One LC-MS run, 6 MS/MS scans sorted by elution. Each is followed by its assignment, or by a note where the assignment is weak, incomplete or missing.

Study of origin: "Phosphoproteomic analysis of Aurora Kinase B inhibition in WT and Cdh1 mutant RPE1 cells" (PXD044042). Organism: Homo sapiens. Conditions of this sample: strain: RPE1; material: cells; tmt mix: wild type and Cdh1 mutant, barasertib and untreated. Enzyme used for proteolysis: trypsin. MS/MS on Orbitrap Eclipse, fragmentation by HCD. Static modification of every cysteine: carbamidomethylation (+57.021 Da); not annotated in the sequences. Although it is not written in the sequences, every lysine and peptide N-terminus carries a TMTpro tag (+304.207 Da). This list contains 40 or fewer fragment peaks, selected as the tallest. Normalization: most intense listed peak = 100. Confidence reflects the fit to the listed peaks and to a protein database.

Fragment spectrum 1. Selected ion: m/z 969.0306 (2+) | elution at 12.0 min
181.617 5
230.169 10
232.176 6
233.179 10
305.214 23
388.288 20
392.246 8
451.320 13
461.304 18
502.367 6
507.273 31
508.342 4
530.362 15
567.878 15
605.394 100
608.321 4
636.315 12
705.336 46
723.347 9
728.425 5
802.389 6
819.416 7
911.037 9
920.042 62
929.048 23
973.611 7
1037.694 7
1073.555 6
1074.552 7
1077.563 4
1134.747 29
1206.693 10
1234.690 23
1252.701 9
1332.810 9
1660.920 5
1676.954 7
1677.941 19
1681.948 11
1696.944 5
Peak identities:
451.320 → y1 +K
508.342 → y2 +G
605.394 → y3 +P
1037.694 → y4 +K
1134.747 → y5 +P
567.878 → y5^2
392.246 → b1 +S
507.273 → b2 +D
636.315 → b3 +E
1332.810 → y7-H3PO4
705.336 → b4-H3PO4
802.389 → b5-H3PO4
1234.690 → b6-H3PO4
608.321 → a3
920.042 → parent-H3PO4^2
502.367 → internal-PK-CO
530.362 → internal-PK
305.214 → cleaved tag
Interpretation: SDES[+79.9663]PKPGK
Estimated confidence: 99%
Also possible: none

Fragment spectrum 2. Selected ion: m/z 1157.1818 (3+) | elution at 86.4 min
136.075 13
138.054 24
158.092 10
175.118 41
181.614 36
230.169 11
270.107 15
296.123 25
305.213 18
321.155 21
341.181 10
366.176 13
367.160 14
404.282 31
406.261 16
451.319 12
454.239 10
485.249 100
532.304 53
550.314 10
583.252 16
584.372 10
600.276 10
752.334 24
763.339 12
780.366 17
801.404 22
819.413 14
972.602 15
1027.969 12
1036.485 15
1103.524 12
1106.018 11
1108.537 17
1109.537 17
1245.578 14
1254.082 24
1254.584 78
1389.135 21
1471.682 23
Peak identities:
175.118 → y1 +R
485.249 → y3 +FY
600.276 → y4 +D
406.261 → b1 +T
550.314 → b3 +GS
819.413 → b6 +PGD
158.092 → y1-NH3
321.155 → y2-NH3
583.252 → y4-NH3
780.366 → y6-CH4SO
532.304 → b3-H2O
801.404 → b6-H2O
1036.485 → b17-NH3^2
270.107 → internal-PGD
454.239 → internal-APER
136.075 → imm(Y)
305.213 → cleaved tag
Interpretation: TGSPGDAPERPPLCDFSEGLS[+79.9663]APM[+15.9949]DFYR
Estimated confidence: 55%
Also possible: TGSPGDAPERPPLCDFS[+79.9663]EGLSAPM[+15.9949]DFYR [25%]; TGS[+79.9663]PGDAPERPPLCDFSEGLSAPM[+15.9949]DFYR [5%]
Same sequence; the site is what is uncertain.

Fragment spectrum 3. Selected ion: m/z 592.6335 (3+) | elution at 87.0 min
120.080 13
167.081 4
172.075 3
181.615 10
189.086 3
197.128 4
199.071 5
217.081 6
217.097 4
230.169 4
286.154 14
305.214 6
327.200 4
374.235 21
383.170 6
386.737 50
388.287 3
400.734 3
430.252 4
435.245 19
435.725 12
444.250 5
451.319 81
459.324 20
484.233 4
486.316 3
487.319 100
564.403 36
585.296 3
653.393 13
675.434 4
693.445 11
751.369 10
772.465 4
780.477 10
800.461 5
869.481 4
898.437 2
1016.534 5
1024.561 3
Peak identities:
451.319 → y1 +K
564.403 → y2 +I
693.445 → y3 +E
780.477 → y4 +S
585.296 → b2 +S[+79.9663]L
675.434 → y3-H2O
487.319 → b2-H3PO4
751.369 → b4-H3PO4
898.437 → b5-H3PO4
189.086 → internal-SE-CO
199.071 → internal-SE-H2O
217.081 → internal-SE
120.080 → imm(F)
305.214 → cleaved tag
Interpretation: S[+79.9663]LPS[+79.9663]FSEIK
Estimated confidence: 99%
Also possible: none

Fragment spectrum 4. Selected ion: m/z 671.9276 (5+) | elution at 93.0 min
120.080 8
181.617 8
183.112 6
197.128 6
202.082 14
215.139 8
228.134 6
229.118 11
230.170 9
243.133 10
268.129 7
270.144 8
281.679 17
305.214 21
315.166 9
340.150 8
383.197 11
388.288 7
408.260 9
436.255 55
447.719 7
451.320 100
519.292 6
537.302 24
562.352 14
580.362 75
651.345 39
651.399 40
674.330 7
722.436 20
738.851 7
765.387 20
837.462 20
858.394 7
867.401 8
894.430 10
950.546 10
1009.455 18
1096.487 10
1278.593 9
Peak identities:
451.320 → y1 +K
580.362 → y2 +E
651.399 → y3 +A
722.436 → y4 +A
837.462 → y5 +D
950.546 → y6 +L
436.255 → b1 +M
537.302 → b2 +T
651.345 → b3 +N
765.387 → b4 +N
894.430 → b5 +E
1009.455 → b6 +D
1096.487 → b7 +S
562.352 → y2-H2O
281.679 → y2-H2O^2
519.292 → b2-H2O
1278.593 → b9-H3PO4
408.260 → a1
197.128 → internal-TL-H2O
202.082 → internal-SN
215.139 → internal-TL
228.134 → internal-NL
229.118 → internal-LD
243.133 → internal-LE
315.166 → internal-LSN
305.214 → cleaved tag
Interpretation: MTNNEDSLS[+79.9663]PTSSTLSNLELDAAEK
Estimated confidence: 80%
Also possible: none

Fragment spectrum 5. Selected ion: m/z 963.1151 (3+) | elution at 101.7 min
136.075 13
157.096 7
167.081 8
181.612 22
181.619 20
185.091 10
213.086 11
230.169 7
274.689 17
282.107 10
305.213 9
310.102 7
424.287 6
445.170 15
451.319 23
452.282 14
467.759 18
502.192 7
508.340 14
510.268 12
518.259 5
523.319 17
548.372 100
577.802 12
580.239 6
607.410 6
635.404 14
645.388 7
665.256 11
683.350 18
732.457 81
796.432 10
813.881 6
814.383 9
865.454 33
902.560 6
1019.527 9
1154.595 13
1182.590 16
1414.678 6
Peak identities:
451.319 → y1 +K
548.372 → y2 +P
274.689 → y2^2
635.404 → y3 +S
732.457 → y4 +P
902.560 → y6 +GL
452.282 → b1 +F
523.319 → b2 +A
683.350 → b3 +C
796.432 → b4 +L
865.454 → b5-H3PO4
1019.527 → b7-H3PO4
1182.590 → b8-H3PO4
424.287 → a1
157.096 → internal-PS-CO
167.081 → internal-PS-H2O
185.091 → internal-PS
213.086 → internal-PD
136.075 → imm(Y)
305.213 → cleaved tag
Interpretation: FACLS[+79.9663]PGYYS[+79.9663]PDYGLPSPK
Estimated confidence: 80%
Also possible: FACLS[+79.9663]PGYYSPDY[+79.9663]GLPSPK [15%]
Same sequence; the site is what is uncertain.

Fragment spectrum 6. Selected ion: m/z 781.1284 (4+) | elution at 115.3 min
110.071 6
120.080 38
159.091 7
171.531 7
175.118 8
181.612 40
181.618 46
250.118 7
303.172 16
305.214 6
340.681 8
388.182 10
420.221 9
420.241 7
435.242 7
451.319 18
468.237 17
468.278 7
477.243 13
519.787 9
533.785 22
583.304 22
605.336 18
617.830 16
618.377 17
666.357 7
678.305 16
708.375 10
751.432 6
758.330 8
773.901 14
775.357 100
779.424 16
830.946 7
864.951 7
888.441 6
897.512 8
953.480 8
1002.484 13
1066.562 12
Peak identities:
175.118 → y1 +R
678.305 → y6
775.357 → y7 +P
388.182 → y7^2
888.441 → y8 +L
1002.484 → y9 +N
468.278 → b1 +Y
605.336 → b2 +H
303.172 → b2^2
420.221 → b4^2 +FS
953.480 → b5 +N
477.243 → b5^2
1066.562 → b6 +L
533.785 → b6^2
758.330 → y7-NH3
468.237 → b5-H2O^2
617.830 → b8-H3PO4^2
666.357 → b9-H3PO4^2
773.901 → b11-H3PO4^2
110.071 → imm(H)
120.080 → imm(F)
305.214 → cleaved tag
Interpretation: YHFSNLVS[+79.9663]PTNLSQFNLPGPSMMR
Estimated confidence: 98%
Also possible: none